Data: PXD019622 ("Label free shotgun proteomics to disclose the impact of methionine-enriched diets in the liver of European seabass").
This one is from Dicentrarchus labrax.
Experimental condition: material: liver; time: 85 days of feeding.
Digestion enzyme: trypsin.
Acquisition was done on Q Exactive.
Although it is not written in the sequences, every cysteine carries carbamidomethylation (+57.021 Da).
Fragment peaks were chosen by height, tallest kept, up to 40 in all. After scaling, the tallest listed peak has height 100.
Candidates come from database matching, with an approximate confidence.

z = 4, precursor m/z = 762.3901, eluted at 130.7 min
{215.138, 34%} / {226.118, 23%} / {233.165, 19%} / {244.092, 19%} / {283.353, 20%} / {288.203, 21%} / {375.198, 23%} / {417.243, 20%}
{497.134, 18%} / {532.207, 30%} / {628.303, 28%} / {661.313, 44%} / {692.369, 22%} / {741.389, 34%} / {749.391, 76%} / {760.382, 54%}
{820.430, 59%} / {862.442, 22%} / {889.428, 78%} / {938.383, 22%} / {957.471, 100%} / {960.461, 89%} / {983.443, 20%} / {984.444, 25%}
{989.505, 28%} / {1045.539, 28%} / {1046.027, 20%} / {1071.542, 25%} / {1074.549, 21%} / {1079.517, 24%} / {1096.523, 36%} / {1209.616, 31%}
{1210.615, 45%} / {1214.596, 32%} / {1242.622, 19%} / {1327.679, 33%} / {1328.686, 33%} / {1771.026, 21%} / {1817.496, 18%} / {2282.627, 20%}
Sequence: GVRDEALSELSGIKDCIFVHAGGFIGGNK
Posterior probability: 0.90
Other possibilities: none in contention
Chemical formula: C133H212N38O42S; Monoisotopic mass: 3045.5342 Da; Cleavages seen: 9 of 28; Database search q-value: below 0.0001; Source protein: Uncharacterized protein (myg1, A0A8C4F4U6)
Fragment ions:
375.198: y4
692.369: y7
749.391: y8
820.430: y9
628.303: b6
741.389: b7
1214.596: b12
1327.679: b13
1045.539: b19²⁺
1328.686: b13 M+1